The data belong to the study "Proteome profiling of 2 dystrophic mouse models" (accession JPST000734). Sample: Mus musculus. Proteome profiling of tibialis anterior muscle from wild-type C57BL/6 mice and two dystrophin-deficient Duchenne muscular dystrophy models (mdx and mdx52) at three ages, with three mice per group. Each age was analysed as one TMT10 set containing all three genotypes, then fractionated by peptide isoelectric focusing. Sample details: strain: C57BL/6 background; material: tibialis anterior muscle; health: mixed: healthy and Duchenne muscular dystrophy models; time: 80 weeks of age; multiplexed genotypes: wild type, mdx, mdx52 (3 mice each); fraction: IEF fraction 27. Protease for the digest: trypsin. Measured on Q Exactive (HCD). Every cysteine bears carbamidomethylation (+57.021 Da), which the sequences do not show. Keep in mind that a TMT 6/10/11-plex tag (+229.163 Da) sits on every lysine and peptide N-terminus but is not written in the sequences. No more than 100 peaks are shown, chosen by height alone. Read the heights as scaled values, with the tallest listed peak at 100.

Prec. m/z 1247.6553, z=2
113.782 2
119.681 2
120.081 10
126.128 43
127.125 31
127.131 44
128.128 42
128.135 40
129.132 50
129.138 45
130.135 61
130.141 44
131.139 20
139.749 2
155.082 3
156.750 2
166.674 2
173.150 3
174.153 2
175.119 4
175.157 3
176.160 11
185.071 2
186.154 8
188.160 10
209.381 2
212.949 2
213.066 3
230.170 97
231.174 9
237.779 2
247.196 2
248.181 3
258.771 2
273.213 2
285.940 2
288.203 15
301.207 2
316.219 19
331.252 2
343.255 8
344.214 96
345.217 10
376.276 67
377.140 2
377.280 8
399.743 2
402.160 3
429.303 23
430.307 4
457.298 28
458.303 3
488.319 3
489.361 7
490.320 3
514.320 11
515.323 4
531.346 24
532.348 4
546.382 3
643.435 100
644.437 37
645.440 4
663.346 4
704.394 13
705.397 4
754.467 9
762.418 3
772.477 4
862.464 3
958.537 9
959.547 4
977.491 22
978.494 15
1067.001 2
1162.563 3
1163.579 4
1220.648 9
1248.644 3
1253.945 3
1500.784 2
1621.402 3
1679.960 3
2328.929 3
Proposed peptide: NIGW[+3.9949]GTDQGIGGFGEEPGIK
Conf.: probable
PTMs: oxidation to kynurenine on W4; Formula: C105[13C]8H174N26[15N]2O35; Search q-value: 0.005; Protein: Immediate early response 3-interacting protein 1 (Ier3ip1, Q9CR20); Location: 30-49; Order taken from the database: G5-T6, Q8-G9, I10-F13, G14-E15
Peak annotations:
- 376.276: y1
- 489.361: y2
- 546.382: y3
- 643.435: y4
- 772.477: y5
- 958.537: y7
- 344.214: b1
- 457.298: b2
- 514.320: b3
- 704.394: b4
- 862.464: b6
- 977.491: b7
- 1162.563: b9
- 754.467: y5-18
- 1500.784: y13-17
- 316.219: a1
- 429.303: a2
- 155.082: internal PG
- 402.160: internal GTDQ
- 120.081: immonium F
- 230.170: tag ion
- 126.128: reporter ion
- 127.125: reporter ion
- 127.131: reporter ion
- 128.128: reporter ion
- 128.135: reporter ion
- 129.132: reporter ion
- 129.138: reporter ion
- 130.135: reporter ion
- 130.141: reporter ion
- 131.139: reporter ion
- 231.174: tag ion M+1
- 345.217: b1 M+1
- 377.280: y1 M+1
- 430.307: a2 M+1
- 458.303: b2 M+1
- 515.323: b3 M+1
- 644.437: y4 M+1
- 645.440: y4 M+2
- 705.397: b4 M+1
- 959.547: y7 M+1
- 978.494: b7 M+1